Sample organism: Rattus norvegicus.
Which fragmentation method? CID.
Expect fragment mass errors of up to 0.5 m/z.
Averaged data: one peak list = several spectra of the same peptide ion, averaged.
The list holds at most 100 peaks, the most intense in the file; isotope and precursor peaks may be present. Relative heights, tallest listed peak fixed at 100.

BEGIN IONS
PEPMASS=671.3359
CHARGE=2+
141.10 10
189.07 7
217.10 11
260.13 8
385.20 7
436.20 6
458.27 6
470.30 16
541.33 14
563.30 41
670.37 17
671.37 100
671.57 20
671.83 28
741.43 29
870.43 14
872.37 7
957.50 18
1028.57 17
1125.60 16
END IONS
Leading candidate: SEPASEAEAPVVR (confidence 99%)
Modified residues: none; Elemental formula: C56H92N16O22; Monoisotopic mass: 1340.6572 Da; Intensity explained: 52%; Bonds covered: 7 of 12
Peak annotations: 470.30 is y4, 541.33 is y5, 741.43 is y7, 870.43 is y8, 436.20 is y8(2+), 957.50 is y9, 1028.57 is y10, 1125.60 is y11, 563.30 is y11(2+), 217.10 is b2, 385.20 is b4, 872.37 is b9, 189.07 is a2